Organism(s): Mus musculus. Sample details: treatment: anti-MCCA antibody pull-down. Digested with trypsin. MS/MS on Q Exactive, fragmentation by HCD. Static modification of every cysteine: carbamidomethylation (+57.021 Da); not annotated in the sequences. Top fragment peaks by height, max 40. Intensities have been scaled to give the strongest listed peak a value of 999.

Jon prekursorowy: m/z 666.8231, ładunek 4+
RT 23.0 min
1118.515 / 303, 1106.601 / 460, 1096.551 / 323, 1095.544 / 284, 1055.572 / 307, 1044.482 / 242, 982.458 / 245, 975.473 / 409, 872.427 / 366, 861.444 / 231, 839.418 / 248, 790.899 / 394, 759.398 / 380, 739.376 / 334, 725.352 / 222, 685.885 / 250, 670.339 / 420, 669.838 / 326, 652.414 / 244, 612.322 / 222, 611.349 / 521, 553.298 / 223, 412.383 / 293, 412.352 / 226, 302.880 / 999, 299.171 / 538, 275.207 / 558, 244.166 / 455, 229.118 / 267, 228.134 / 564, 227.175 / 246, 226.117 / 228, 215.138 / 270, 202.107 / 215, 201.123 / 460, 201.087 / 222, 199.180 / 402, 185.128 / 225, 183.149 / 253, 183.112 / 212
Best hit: VQALEEANNDLEN(+0.98)KIQDWYDKK (good, 95%)
Mods: deamidation on N13 | Chemical formula: C116H178N30O42 | Calculated monoisotopic mass: 2663.2715 Da | Bonds covered: 11 of 21 | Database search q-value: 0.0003 | Protein match: Keratin, type I cytoskeletal 9 (KRT9, P35527) | Position in protein: 171-192 | Species: Homo sapiens | Neutral mass: 2663.263 Da
Annotated peaks: 228.13 -> b2, 275.21 -> y2, 299.17 -> b3, 553.30 -> y4, 612.32 -> y9²⁺, 669.84 -> y10²⁺, 670.34 -> b6, 725.35 -> y11-H2O²⁺, 739.38 -> y5, 790.90 -> y12²⁺, 982.46 -> y7, 1095.54 -> y8, 1096.55 -> y8+i